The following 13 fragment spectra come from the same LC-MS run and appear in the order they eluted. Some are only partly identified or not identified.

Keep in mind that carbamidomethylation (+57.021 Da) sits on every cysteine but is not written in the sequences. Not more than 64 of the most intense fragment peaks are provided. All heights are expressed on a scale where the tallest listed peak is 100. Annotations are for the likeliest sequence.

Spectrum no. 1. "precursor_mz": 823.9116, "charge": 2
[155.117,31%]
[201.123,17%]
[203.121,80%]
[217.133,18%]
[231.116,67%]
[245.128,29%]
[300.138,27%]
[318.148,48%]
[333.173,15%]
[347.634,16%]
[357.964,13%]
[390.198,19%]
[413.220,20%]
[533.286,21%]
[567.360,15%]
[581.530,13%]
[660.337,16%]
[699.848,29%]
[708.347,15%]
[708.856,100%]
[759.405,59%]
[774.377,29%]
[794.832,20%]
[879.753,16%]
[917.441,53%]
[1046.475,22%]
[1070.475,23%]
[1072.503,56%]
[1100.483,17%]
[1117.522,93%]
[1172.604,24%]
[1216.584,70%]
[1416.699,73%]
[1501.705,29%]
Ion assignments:
ion	m/z
internal-SL	201.123
a2	203.121
b2	231.116
b3-H2O	300.138
b3	318.148
y3	333.173
y4	390.198
b4-H2O	413.220
y14-H2O^2+	699.848
y14^2+	708.856
y15^2+	774.377
y9	917.441
y10	1046.475
y11	1117.522
y12	1216.584
y14	1416.699
Matches:
1. VMSLVAERENAGGGEK [near certain]
Modifications: none
Precursor error: -0.4 ppm
Matched intensity: 64%
Bonds covered: 9 of 15
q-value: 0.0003
From protein: Complement C4 (LOC106573398, A0ABM3EVL7)
Residues: 1074-1089
Residues whose order the peaks leave open: R8-G12, G14-K16

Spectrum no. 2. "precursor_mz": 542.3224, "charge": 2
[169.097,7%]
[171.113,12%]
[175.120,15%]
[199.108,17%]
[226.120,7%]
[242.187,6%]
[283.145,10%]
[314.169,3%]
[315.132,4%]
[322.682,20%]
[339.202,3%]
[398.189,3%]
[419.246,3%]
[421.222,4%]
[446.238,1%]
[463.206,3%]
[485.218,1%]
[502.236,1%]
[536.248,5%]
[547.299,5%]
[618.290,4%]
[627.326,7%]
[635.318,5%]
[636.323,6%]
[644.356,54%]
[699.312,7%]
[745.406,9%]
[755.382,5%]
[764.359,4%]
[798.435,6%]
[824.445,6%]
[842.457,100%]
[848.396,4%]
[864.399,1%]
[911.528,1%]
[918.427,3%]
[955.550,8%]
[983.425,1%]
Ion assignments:
ion	m/z
internal-PT-CO	171.113
y1	175.120
internal-PT	199.108
internal-PQ	226.120
b2	242.187
y5-NH3^2+	314.169
y5^2+	322.682
internal-PQL	339.202
y3	419.246
y4	547.299
y5-NH3	627.326
y5	644.356
y6	745.406
y7-H2O	824.445
y7	842.457
y8	955.550
Matches:
1. KLPTPQLMR [near certain]
Modifications: none
Precursor error: +3.0 ppm
Matched intensity: 76%
Bonds covered: 7 of 8
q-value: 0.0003
From protein: Complement component C8 beta chain (c8b, A0A1S3R506)
Residues: 1093-1101
Residues whose order the peaks leave open: L7-M8

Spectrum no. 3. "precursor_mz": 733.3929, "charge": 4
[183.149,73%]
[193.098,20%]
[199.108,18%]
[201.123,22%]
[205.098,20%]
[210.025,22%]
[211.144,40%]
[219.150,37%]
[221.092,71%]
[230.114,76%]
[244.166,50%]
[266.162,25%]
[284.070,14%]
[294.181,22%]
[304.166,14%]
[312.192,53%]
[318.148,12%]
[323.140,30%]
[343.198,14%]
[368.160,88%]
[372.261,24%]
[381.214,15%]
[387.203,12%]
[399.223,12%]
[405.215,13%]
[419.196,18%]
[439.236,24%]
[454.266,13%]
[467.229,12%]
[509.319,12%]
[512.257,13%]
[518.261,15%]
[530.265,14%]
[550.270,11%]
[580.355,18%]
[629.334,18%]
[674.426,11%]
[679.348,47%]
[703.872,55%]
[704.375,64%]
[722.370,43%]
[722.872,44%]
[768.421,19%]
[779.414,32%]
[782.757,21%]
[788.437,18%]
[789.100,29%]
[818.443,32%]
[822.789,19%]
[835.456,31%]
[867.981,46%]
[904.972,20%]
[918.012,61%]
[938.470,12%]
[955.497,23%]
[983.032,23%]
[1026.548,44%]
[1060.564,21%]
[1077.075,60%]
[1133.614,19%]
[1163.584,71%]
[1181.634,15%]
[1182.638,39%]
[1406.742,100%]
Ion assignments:
ion	m/z
a2	193.098
b2	221.092
y2	244.166
internal-TPL-H2O	294.181
internal-GFV	304.166
internal-TPL	312.192
internal-SMV	318.148
b3	368.160
y3	372.261
internal-PLTS	399.223
internal-GFVT	405.215
internal-TSMV	419.196
a4	439.236
b4	467.229
y4	509.319
internal-PLTSM	530.265
b5-H2O	550.270
y5	580.355
internal-PLTSMV	629.334
y13^2+	703.872
y13^2+ iso1	704.375
y22^3+	788.437
y15^2+	818.443
y16^2+	867.981
y18^2+	983.032
y19^2+	1026.548
y20^2+	1077.075
y21^2+	1133.614
y11	1181.634
y13	1406.742
Matches:
1. YGFVTPLTSMVVTKPQGETSQVAHKPK [near certain]
Modifications: none
Precursor error: +1.8 ppm
Matched intensity: 50%
Bonds covered: 16 of 26
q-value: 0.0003
From protein: Inter-alpha-trypsin inhibitor heavy chain H3 isoform X1 (LOC106583443, A0A1S3P657)
Residues: 566-592
Residues whose order the peaks leave open: Y1-G2, M10-V11, T13-K14, P15-Q16, G17-V22, P26-K27

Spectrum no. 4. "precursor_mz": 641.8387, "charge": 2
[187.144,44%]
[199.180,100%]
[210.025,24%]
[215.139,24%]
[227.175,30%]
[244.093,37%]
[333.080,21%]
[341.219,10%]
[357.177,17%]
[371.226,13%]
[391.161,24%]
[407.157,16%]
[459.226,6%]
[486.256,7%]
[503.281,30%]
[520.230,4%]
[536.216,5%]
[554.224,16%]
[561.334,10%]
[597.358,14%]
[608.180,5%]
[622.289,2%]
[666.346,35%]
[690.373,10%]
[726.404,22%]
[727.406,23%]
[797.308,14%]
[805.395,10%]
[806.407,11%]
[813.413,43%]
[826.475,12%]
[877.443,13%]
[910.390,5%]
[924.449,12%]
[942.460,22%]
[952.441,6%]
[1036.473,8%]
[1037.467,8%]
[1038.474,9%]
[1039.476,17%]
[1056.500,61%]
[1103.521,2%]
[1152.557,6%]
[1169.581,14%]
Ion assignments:
ion	m/z
a2	199.180
b2	227.175
internal-NE	244.093
b3	341.219
internal-LNE	357.177
y3-H2O	371.226
internal-NEF	391.161
internal-YNE	407.157
y4-NH3	486.256
y4	503.281
internal-NEFY	554.224
y5	666.346
y6	813.413
y7-H2O	924.449
y7	942.460
y8-NH3	1039.476
y8	1056.500
y9-NH3	1152.557
y9	1169.581
Matches:
1. ILNEFYNELK [near certain]
Modifications: none
Precursor error: +1.8 ppm
Matched intensity: 62%
Bonds covered: 6 of 9
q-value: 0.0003
From protein: Uncharacterized protein si:ch1073-126c3.2 (si:ch1073-126c3.2, A0A1S3SDM0)
Residues: 197-206
Residues whose order the peaks leave open: N7-K10

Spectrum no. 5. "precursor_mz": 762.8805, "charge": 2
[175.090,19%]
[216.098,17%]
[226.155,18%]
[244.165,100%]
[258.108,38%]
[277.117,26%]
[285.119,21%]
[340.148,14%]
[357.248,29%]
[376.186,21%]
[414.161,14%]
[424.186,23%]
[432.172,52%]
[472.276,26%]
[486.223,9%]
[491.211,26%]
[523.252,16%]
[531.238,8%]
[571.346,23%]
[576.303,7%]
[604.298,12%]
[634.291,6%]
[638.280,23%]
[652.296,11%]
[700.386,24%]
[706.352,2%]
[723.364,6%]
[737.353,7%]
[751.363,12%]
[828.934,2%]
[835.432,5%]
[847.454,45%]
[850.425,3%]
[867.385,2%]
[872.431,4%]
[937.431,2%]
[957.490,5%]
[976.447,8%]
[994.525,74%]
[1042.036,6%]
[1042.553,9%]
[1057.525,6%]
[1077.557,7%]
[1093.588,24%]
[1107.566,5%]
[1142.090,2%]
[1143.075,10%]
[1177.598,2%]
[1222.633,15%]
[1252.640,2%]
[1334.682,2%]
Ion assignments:
ion	m/z
internal-SQ	216.098
y2-H2O	226.155
y2	244.165
internal-QE	258.108
internal-FE	277.117
b3-H2O	285.119
y3	357.248
internal-EVF	376.186
b4-H2O	414.161
internal-FFE	424.186
b4	432.172
y4	472.276
internal-FEVD	491.211
internal-EVFF	523.252
b5	531.238
y5	571.346
y6	700.386
y7	847.454
y8	994.525
y9	1093.588
y10	1222.633
Matches:
1. SSQEVFFEVDLPK [near certain]
Modifications: none
Precursor error: -2.8 ppm
Matched intensity: 75%
Bonds covered: 9 of 12
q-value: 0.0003
Residues whose order the peaks leave open: S1-Q3, P12-K13

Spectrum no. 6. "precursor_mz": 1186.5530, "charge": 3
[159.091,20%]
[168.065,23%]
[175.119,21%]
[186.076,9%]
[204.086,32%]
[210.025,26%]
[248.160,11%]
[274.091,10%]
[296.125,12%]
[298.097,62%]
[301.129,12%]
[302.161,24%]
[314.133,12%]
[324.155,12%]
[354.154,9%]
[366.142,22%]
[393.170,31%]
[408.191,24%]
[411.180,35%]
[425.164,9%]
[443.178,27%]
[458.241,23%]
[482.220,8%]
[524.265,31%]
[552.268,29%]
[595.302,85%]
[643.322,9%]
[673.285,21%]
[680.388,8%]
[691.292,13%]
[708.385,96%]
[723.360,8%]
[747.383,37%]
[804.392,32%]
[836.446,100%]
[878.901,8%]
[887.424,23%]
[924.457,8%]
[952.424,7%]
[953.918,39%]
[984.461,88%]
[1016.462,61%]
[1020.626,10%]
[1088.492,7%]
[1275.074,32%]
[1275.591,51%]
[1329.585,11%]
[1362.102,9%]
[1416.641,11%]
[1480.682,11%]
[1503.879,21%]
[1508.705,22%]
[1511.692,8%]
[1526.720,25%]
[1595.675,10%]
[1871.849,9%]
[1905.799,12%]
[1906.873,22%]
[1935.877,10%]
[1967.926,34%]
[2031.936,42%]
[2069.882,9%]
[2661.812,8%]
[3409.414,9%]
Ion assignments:
ion	m/z
y2	248.160
internal-PDT-H2O	296.125
b2	298.097
internal-PDT	314.133
internal-PPE	324.155
b3-H2O	393.170
y3	408.191
b3	411.180
internal-PDTE	443.178
internal-CILA	458.241
b4	524.265
internal-PPELD	552.268
b5	595.302
a6	680.388
internal-PDTEFT	691.292
b6	708.385
y7	804.392
b7	836.446
y8-CH4SO	887.424
y18-CH4SO^2+	984.461
y18^2+	1016.462
y9	1088.492
b13	1526.720
y14	1595.675
y18-CH4SO	1967.926
Matches:
1. HCILAIQPDTEFTPPELDASSFHM[Oxidation]GPELCTK [very likely]
Modifications: oxidation on M24
Precursor error: +1.7 ppm
Matched intensity: 57%
Bonds covered: 12 of 30
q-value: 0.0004
Residues whose order the peaks leave open: H1-C2, P8-T13, P14-L17, D18-F22, H23-M24, G25-L28, T30-K31

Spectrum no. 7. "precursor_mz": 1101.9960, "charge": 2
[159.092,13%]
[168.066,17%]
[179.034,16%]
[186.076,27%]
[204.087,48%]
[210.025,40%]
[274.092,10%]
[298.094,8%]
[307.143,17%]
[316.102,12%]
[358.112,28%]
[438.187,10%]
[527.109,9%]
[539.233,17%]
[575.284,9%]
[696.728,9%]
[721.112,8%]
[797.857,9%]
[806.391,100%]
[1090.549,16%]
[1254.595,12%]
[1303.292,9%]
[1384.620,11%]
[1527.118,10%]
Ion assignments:
ion	m/z
y2	307.143
y3	438.187
y4	539.233
y7	806.391
y10	1090.549
y12	1384.620
Matches:
1. M[Oxidation]HSINGYMYGNLPGLTMCK [toss-up]
2. MHSINGYM[Oxidation]YGNLPGLTMCK [long shot]
From protein: ferroxidase (cp, A0A1S3KL83)
Residues: 674-692

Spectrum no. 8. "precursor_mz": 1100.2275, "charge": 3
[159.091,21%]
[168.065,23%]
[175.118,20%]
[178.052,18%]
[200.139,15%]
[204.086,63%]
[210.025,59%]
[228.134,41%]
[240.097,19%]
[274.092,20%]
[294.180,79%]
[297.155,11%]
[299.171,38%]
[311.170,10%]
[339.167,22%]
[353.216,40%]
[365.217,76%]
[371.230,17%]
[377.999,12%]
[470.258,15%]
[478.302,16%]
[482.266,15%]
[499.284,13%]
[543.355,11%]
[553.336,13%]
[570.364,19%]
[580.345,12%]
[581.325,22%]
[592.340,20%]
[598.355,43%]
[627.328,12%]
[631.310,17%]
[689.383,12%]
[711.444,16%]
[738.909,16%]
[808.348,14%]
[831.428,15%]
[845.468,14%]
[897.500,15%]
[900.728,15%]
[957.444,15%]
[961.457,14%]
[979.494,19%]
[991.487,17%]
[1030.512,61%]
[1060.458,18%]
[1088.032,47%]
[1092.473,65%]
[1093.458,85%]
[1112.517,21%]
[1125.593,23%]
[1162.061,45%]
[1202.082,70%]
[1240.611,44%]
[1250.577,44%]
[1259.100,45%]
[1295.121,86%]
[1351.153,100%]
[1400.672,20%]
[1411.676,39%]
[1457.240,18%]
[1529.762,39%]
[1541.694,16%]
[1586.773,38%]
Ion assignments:
ion	m/z
y2	294.180
internal-NLA	299.171
y6^2+	353.216
y3	365.217
b3	371.230
internal-LEQV	470.258
y4	478.302
b4-NH3	482.266
b4	499.284
b5-H2O	580.345
b5-NH3	581.325
y5	592.340
b5	598.355
b6	711.444
y15^2+	831.428
b8	897.500
b10	1125.593
b22^2+	1240.611
y22-NH3^2+	1250.577
y22^2+	1259.100
y24^2+	1351.153
y25^2+	1400.672
Matches:
1. KLEQVLADLDDFSYGERENVGTNLNLAFK [near certain]
Modifications: none
Precursor error: +2.7 ppm
Matched intensity: 38%
Bonds covered: 14 of 28
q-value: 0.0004
From protein: C3/C5 convertase (LOC106602980, A0A1S3RH23)
Residues: 326-354
Residues whose order the peaks leave open: K1-E3, L9-D10, D11-Y14, G15-T22, F28-K29

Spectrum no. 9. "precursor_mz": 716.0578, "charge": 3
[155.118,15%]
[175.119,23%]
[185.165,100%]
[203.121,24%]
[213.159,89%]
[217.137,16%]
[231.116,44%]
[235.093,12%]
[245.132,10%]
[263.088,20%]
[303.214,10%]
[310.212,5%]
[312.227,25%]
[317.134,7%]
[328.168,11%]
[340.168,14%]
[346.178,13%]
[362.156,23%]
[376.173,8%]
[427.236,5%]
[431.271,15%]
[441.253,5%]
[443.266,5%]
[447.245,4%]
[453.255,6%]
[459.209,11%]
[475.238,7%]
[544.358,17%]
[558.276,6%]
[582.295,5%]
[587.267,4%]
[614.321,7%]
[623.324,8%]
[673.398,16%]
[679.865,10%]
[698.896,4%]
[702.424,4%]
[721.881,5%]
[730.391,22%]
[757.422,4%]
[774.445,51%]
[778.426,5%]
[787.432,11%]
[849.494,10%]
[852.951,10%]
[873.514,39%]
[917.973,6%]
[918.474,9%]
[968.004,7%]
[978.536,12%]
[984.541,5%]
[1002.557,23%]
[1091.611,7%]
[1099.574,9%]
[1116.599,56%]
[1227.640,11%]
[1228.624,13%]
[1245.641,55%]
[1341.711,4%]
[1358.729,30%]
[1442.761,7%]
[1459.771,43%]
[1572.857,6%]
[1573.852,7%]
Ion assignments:
ion	m/z
y1	175.119
a2	185.165
internal-VM-CO	203.121
b2	213.159
internal-MI-CO	217.137
internal-VM	231.116
internal-MM-CO	235.093
internal-MI	245.132
internal-MM	263.088
y2	303.214
b3	312.227
internal-MIT-H2O	328.168
internal-MIT	346.178
internal-VMM	362.156
internal-MMI	376.173
y3	431.271
b4	443.266
internal-EVTE	459.209
internal-VMMI	475.238
y4	544.358
y10-H2O^2+	614.321
y10^2+	623.324
y5	673.398
y11^2+	679.865
y12-NH3^2+	721.881
y12^2+	730.391
y6-NH3	757.422
y6	774.445
y13-NH3^2+	778.426
y7	873.514
y15^2+	917.973
y15^2+ iso1	918.474
y8-H2O	984.541
y8	1002.557
y9-NH3	1099.574
y9	1116.599
y10-H2O	1227.640
y10-NH3	1228.624
y10	1245.641
y11	1358.729
y12	1459.771
y13	1572.857
y13 iso1	1573.852
Matches:
1. IVVMMITLENEVTELQKR [near certain]
Modifications: none
Precursor error: -1.0 ppm
Matched intensity: 86%
Bonds covered: 16 of 17
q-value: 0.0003
From protein: Leucine-rich repeat-containing protein DDB_G0290503 isoform X1 (LOC106569441, A0ABM3CUI0)
Residues: 272-289
Residues whose order the peaks leave open: I1-V2

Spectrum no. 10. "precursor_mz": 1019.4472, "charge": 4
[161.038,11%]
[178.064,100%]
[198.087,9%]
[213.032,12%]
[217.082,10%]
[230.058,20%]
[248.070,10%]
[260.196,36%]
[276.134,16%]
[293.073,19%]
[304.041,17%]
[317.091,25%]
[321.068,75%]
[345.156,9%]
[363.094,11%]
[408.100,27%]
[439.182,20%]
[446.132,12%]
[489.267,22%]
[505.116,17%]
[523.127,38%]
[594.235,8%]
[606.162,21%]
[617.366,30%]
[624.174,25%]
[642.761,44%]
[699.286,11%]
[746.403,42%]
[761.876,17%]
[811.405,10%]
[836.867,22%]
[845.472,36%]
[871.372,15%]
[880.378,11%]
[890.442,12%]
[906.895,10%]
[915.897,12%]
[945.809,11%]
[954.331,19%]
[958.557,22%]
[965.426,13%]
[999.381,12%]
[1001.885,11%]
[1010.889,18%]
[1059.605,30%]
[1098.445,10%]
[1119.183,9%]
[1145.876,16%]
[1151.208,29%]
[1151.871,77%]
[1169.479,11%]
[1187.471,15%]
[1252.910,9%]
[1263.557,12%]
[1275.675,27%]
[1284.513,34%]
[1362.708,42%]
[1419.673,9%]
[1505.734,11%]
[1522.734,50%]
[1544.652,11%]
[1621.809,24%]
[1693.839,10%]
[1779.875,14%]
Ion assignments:
ion	m/z
internal-DT	217.082
internal-CS-H2O	230.058
internal-CS	248.070
y2	260.196
internal-FQ	276.134
a2	293.073
b2	321.068
internal-CSD	363.094
b3	408.100
internal-PPED	439.182
y4	489.267
b4-H2O	505.116
b4	523.127
b5-H2O	606.162
y5	617.366
b5	624.174
y6	746.403
y13^2+	761.876
y14^2+	811.405
y7	845.472
y16^2+	890.442
y8	958.557
b17-H2O^2+	1001.885
b17^2+	1010.889
y9	1059.605
y30^3+	1151.208
y11	1275.675
y12	1362.708
y13	1522.734
y14	1621.809
y16	1779.875
Matches:
1. CCSDTPPEDCERDVADLFQSAVCSSETLVEKNDLK [near certain]
Modifications: only the fixed ones
Precursor error: -0.0 ppm
Matched intensity: 56%
Bonds covered: 17 of 34
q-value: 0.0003
Residues whose order the peaks leave open: P6-L17, F18-Q19, S20-A21, S25-E26, N32-D33, L34-K35

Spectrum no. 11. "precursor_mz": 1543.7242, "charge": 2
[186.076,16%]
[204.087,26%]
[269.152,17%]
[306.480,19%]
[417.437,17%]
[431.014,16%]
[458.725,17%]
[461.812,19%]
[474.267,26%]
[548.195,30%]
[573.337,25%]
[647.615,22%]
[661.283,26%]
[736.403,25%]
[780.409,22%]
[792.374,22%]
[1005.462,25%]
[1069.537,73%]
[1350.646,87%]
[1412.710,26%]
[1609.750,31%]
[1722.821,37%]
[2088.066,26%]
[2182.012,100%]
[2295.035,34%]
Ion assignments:
ion	m/z
y4	474.267
b5-H2O	548.195
y5	573.337
b6-H2O	661.283
y6	736.403
b7	792.374
y18^2+	1005.462
y9	1069.537
y12	1350.646
y14	1609.750
y15	1722.821
y20	2182.012
y21	2295.035
Matches:
1. EGESYLLIGDTADLMQSGHGFEYVLGER [very likely]
Modifications: none
Precursor error: -0.0 ppm
Matched intensity: 69%
Bonds covered: 10 of 27
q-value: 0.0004
From protein: LOW QUALITY PROTEIN: complement C3 (LOC106586139, A0A1S3PMF1)
Residues: 1583-1610
Residues whose order the peaks leave open: E1-L7, G9-D10, T11-D13, M15-Q16, S17-H19, G20-E22, L25-R28

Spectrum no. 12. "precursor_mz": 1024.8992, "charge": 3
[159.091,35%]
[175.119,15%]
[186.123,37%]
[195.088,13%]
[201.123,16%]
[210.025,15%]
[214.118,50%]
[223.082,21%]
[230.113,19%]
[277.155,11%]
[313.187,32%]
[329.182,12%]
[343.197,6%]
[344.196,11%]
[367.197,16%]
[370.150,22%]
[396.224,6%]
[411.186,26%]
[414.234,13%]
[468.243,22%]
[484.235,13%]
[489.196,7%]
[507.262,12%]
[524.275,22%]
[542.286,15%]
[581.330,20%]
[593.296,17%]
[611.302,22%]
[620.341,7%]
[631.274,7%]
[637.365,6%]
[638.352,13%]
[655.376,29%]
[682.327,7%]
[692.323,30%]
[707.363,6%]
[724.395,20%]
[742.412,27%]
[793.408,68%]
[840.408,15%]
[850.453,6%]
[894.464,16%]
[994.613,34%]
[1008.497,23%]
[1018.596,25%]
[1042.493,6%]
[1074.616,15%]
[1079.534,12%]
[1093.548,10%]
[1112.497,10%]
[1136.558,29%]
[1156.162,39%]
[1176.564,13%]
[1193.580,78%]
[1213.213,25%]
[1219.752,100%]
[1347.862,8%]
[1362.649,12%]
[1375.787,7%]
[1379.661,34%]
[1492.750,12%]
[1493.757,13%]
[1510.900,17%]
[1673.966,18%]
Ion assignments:
ion	m/z
y1	175.119
b6-H2O	631.274
y9	994.613
y18^2+	1074.616
y19^2+	1156.162
y11	1219.752
y12	1347.862
y13	1510.900
y14	1673.966
Matches:
1. MTTDSLIYIFTLYYKPKPLANTPLIR [very likely]
Modifications: none
Precursor error: -0.4 ppm
Matched intensity: 19%
Bonds covered: 8 of 25
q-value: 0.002
From protein: Zona pellucida sperm-binding protein 3 (LOC100380781, A0A1S3KPB9)
Residues: 162-187
Residues whose order the peaks leave open: M1-I7, I9-L12, P16-K17, P18-I25

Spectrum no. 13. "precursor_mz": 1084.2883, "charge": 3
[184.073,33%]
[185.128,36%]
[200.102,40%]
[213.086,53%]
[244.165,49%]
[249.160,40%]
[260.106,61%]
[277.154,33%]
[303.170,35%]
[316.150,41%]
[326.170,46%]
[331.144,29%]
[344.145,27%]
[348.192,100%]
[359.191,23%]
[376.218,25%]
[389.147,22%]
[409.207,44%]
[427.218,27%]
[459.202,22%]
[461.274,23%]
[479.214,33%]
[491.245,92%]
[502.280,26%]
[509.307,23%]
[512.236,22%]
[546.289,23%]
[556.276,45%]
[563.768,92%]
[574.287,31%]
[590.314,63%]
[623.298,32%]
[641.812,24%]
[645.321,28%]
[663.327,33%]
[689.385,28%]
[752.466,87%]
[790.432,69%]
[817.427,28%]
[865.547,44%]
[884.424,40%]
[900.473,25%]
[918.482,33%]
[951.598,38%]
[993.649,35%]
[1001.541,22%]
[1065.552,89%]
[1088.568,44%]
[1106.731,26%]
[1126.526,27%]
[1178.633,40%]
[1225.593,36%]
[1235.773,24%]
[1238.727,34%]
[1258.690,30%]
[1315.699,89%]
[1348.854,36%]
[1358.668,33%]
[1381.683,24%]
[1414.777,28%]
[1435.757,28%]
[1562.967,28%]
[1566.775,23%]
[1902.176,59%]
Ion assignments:
ion	m/z
b2	185.128
y2	244.165
internal-LSD	316.150
internal-DLP	326.170
b3	348.192
internal-PDLT	427.218
b4	461.274
internal-YLSD	479.214
internal-PAINL	509.307
internal-PDLTF	574.287
b6-H2O	645.321
b6	663.327
y7	752.466
y8	865.547
y17^2+	951.598
y9	993.649
y10	1106.731
y11	1235.773
y12	1348.854
y14	1562.967
y17	1902.176
Matches:
1. ALYLSDLPDLTFPEITILEIKLPAINLPK [very likely]
Modifications: none
Precursor error: -2.6 ppm
Matched intensity: 34%
Bonds covered: 13 of 28
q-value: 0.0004
From protein: Apolipoprotein B-100 (apoba, A0A1S3SQ44)
Residues: 2623-2651
Residues whose order the peaks leave open: A1-L2, S5-D6, L7-F12, P13-I15, T16-I17, P23-L27, P28-K29

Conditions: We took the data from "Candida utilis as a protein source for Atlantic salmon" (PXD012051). Species: Salmo salar. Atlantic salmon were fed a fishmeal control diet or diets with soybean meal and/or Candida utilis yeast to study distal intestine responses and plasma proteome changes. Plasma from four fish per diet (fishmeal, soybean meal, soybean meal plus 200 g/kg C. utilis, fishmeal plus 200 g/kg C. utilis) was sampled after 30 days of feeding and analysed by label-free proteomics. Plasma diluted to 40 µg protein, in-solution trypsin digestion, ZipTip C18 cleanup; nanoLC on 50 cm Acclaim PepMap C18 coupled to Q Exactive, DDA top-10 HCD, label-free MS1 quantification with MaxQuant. The sample: material: blood plasma. The digestion used trypsin. The experiment used Q Exactive as its mass spectrometer.